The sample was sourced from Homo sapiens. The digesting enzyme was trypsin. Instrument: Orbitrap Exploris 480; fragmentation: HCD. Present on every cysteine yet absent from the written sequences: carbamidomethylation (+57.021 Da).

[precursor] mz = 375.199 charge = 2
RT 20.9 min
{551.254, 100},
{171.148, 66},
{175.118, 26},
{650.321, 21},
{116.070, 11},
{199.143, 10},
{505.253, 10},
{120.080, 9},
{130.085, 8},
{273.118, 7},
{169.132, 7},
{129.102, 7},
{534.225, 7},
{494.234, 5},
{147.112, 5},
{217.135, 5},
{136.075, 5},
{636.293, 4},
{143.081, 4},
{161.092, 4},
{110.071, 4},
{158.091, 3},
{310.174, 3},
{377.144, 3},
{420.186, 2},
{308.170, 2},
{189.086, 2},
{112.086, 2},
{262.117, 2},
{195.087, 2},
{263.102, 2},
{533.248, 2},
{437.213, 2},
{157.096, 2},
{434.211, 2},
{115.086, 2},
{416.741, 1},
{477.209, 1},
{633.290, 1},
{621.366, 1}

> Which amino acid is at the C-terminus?
Arginine (R)

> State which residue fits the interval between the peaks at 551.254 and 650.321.
They sit 99.067 apart, and that matches valine (V) (residue mass 99.068).

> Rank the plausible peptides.
1. VVGGFDR, 99%

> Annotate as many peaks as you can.
y1 = 175.12, y3 = 437.21, y4 = 494.23, y5 = 551.25, y6 = 650.32, b2 = 199.14, y1-NH3 = 158.09, y2-NH3 = 273.12, y3-NH3 = 420.19, y4-NH3 = 477.21, y5-H2O = 533.25, y5-NH3 = 534.23, y6-NH3 = 633.29, a2 = 171.15, internal VG-CO = 129.10, internal VG = 157.10, internal GGF = 262.12, internal FD = 263.10, internal GGFD = 377.14, imm. R-NH3 = 112.09, imm. F = 120.08

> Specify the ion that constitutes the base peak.
The annotation at m/z 551.254 is y5, which stands for the last 5 residues (GGFDR), charge 1+.

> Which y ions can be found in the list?
y1, y3, y4, y5 and y6.